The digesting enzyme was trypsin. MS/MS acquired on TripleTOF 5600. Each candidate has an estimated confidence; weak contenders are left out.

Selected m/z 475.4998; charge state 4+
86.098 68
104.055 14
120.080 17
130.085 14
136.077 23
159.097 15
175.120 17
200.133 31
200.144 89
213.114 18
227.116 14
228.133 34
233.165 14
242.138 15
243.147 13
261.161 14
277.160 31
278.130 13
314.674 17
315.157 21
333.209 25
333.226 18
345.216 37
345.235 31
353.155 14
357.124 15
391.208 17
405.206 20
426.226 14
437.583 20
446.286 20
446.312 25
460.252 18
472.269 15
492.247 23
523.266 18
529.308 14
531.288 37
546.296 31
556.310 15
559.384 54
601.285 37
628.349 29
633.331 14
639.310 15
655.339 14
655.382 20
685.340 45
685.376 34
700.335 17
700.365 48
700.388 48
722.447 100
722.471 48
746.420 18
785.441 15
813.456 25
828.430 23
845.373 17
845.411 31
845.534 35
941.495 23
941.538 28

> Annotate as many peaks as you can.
[(86.098, "imm. L/I"), (175.120, "y1"), (314.674, "y6 2+"), (460.252, "y4"), (531.288, "y5"), (601.285, "b5"), (628.349, "y6"), (685.376, "y7"), (700.365, "b6"), (813.456, "b7"), (941.495, "b8")]

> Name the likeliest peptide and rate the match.
LTRDDVIQIC[Carbamidomethyl]GPADGIR
Probability: 0.99

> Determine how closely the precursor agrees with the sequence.
+1.1 ppm, based on a calculated m/z of 475.4993.

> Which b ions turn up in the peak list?
b5, b6, b7 and b8.

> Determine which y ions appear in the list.
y1, y4, y5, y6 and y7.